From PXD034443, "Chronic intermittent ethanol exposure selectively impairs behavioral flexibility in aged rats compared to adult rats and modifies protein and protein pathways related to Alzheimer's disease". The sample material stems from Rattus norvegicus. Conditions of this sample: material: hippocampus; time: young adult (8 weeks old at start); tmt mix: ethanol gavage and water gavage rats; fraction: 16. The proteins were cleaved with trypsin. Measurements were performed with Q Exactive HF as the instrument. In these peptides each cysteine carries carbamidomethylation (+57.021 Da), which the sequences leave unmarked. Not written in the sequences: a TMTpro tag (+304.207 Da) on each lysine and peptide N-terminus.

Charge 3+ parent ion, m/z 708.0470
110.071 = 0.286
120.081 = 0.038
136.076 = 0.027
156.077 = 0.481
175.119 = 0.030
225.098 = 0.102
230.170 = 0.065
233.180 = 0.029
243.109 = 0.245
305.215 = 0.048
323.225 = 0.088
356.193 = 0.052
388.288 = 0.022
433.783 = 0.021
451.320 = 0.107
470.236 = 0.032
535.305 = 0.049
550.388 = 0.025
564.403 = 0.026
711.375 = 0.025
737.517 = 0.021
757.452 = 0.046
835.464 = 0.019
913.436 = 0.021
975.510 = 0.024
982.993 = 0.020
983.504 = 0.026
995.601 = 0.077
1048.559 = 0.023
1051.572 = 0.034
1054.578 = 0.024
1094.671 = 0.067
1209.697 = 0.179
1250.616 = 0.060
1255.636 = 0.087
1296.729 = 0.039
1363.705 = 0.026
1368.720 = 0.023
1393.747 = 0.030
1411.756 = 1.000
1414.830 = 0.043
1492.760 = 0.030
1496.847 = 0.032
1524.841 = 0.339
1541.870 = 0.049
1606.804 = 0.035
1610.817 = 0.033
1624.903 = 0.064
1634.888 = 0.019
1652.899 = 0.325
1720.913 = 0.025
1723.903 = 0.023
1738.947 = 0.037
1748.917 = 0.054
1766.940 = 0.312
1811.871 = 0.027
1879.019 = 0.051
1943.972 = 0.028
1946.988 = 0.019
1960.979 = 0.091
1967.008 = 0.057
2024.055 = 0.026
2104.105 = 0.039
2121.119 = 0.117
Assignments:
- y1 +H, 156.077
- y2 +S, 243.109
- y3 +L, 356.193
- y4 +N, 470.236
- y6 +IQ, 711.375
- y8 +SD, 913.436
- b1 +K, 737.517
- b2^2 +E, 433.783
- b3 +E, 995.601
- b4 +V, 1094.671
- b5 +D, 1209.697
- b6 +S, 1296.729
- b7 +D, 1411.756
- b8 +I, 1524.841
- b9 +Q, 1652.899
- b10 +N, 1766.940
- y2-H2O, 225.098
- b7-H2O, 1393.747
- b9-H2O, 1634.888
- b10-H2O, 1748.917
- b12-NH3^2, 975.510
- a8, 1496.847
- a9, 1624.903
- a10, 1738.947
- imm H, 110.071
- intact tag, 305.215
Proposed peptide: KEEVDSDIQNLSH (99%)
Modified residues: only the fixed ones; Elemental formula: C78[13C]14H150N20[15N]4O32; Calculated mass: 2121.1199 Da; Mass error: -0.3 ppm; Bond coverage: 12 of 12; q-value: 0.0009; Protein: Huntingtin (Htt, P51111); Position in protein: 2311-2323; Neutral mass: 2121.119 Da; Order not shown by the fragments: none